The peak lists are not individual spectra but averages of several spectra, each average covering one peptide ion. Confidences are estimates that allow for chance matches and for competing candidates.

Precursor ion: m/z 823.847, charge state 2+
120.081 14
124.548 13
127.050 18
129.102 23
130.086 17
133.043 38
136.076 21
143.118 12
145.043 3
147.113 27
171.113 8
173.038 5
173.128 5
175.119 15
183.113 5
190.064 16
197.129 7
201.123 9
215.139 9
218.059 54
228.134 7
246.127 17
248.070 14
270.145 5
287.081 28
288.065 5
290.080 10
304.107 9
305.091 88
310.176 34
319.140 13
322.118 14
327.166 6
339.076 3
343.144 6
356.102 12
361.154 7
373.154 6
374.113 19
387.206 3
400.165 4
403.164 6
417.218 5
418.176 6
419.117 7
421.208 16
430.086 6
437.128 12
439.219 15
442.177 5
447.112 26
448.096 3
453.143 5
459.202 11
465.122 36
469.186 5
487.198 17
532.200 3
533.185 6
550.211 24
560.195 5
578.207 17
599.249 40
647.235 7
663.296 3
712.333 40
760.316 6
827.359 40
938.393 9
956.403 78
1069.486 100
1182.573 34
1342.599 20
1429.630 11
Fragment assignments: 147.113 y1 +K, 310.176 y2 +Y, 439.219 y3 +E, 599.249 y4 +C[+57.0215], 712.333 y5 +L, 827.359 y6 +D, 956.403 y7 +E, 1069.486 y8 +I, 1182.573 y9 +I, 1342.599 y10 +C[+57.0215], 1429.630 y11 +S, 218.059 b2 +C[+57.0215]G, 305.091 b3 +S, 465.122 b4 +C[+57.0215], 578.207 b5 +I, 129.102 y1-18, 130.086 y1-17, 421.208 y3-18, 938.393 y7-18, 663.296 y10-17(2+), 287.081 b3-18, 447.112 b4-18, 560.195 b5-18, 133.043 a1, 190.064 a2, 437.128 a4, 550.211 a5, 248.070 int(SC[+57.0215]), 290.080 int(C[+57.0215]E), 343.144 int(SC[+57.0215]I-18), 361.154 int(SC[+57.0215]I), 387.206 int(C[+57.0215]II), 403.164 int(LC[+57.0215]E), 418.176 int(GSC[+57.0215]I), 453.143 int(C[+57.0215]EY), 136.076 imm Y
Top hit: C[+57.0215]GSC[+57.0215]IIEDLC[+57.0215]EYK, probability 0.99
Elemental formula: C67H107N17O25S3; Intensity explained: 74%; Cleavages seen: 11 of 12; Taxon: Escherichia coli; Residues the ladder does not order: C1-G2

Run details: Sample organism: Escherichia coli. Fragmentation type: HCD.